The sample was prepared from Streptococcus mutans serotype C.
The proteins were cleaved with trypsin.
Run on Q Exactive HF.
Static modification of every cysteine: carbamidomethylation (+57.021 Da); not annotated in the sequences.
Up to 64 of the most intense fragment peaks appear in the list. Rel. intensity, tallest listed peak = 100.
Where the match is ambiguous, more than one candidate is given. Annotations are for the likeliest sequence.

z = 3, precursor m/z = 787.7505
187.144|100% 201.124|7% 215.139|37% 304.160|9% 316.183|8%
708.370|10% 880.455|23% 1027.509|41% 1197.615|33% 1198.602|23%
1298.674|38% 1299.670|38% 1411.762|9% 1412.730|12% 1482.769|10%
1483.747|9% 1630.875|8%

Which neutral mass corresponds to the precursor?
2360.230 Da; that is (m/z − 1.00728) times 3.

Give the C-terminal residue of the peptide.
R, that is, arginine.

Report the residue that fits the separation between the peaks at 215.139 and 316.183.
The step is 101.044; threonine (T) has residue mass 101.048 and matches it.

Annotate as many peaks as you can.
304.160 [y2], 708.370 [y5], 880.455 [y7], 1027.509 [y8], 1197.615 [y10], 1298.674 [y11], 1411.762 [y12], 1482.769 [y13], 215.139 [b2], 316.183 [b3], 187.144 [a2], 201.124 [int(SL)], 1299.670 [y11 13C]

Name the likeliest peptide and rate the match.
TLTSSLEFALTGIFTAFKEER (99%)